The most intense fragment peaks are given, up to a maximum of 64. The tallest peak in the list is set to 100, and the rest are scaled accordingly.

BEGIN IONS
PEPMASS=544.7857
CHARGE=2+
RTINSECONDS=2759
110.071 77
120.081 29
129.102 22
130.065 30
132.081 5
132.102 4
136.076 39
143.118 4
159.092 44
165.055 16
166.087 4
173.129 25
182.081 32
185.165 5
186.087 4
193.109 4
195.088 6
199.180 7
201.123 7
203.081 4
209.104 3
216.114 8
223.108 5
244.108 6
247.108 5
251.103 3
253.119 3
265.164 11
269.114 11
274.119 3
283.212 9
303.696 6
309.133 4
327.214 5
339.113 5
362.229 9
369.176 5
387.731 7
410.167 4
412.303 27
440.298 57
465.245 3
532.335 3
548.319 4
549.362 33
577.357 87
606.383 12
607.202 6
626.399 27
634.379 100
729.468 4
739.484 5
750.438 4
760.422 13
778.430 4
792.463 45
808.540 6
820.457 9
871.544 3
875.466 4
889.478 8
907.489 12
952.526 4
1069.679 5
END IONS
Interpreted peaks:
  110.071 Imm-H
  136.076 Imm-Y
  159.092 Imm-W
  182.081 y(1)
  195.088 int. HG
  216.114 int. GW-CO
  244.108 int. GW
  251.103 y(2)-H2O
  269.114 y(2)
  274.119 int. WS
  327.214 b(3)
  412.303 a(4)
  440.298 b(4)
  549.362 a(5)
  577.357 b(5)
  606.383 a(6)
  634.379 b(6)
  792.463 a(7)
  820.457 b(7)
  889.478 b(8)-H2O
  907.489 b(8)
Best candidate: RVAIHGWSY
Probability correct: 99%
Modified residues: none
Elemental formula: C51H73N15O12
Cleavages seen: 6 of 8
Source protein: Dipeptidyl peptidase 9 (DPP9, Q86TI2)
Precursor neutral mass: 1087.557 Da
Residues whose order the peaks leave open: R1-A3

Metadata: The sample derives from Homo sapiens. No protease step here; the peptides were measured undigested. Recorded on orbitrap.